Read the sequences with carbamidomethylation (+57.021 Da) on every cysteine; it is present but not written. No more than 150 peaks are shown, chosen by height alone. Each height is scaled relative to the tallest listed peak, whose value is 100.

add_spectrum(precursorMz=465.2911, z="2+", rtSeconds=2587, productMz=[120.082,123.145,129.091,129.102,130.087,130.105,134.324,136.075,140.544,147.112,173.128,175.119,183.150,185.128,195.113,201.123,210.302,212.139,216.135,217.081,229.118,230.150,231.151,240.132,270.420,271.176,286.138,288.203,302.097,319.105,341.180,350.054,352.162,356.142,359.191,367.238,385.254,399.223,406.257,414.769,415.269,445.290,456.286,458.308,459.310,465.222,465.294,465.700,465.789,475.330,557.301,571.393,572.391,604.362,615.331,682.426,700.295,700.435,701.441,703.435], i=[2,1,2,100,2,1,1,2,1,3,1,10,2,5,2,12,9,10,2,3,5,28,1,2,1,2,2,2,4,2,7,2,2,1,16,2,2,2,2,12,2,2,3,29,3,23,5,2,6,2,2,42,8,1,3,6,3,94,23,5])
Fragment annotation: {"175.119": "y1 +R", "288.203": "y2 +L", "458.308": "y4 +GI", "571.393": "y5 +I", "700.435": "y6 +E", "414.769": "y7²⁺ +K", "230.150": "b2 +TK", "359.191": "b3 +E", "271.176": "y2-NH3", "682.426": "y6-H2O", "406.257": "y7-NH3²⁺", "212.139": "b2-H2O", "341.180": "b3-H2O", "456.286": "p-H2O²⁺", "465.294": "p²⁺", "231.151": "b2+i", "415.269": "y7²⁺+i", "459.310": "y4+i", "572.391": "y5+i", "701.441": "y6+i"}
Rank 1: TKEIGILR
Posterior probability: 99%
Modifications: none; Molecular formula: C41H76N12O12; Calculated mass: 928.5706 Da; Mass error: -3.1 ppm; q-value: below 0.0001; Measured neutral mass: 928.568 Da; Order taken from the database: G5-I6

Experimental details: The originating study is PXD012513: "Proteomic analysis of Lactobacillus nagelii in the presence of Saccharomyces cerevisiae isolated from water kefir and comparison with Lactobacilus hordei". The sample: organism: Liquorilactobacillus hordei; strain: TMW 1.1822; material: whole culture cells; treatment: none (single culture); time: 10 hour; medium: water kefir medium. The proteins had been digested by trypsin. Tandem mass spectra were obtained on Q Exactive HF by means of HCD fragmentation.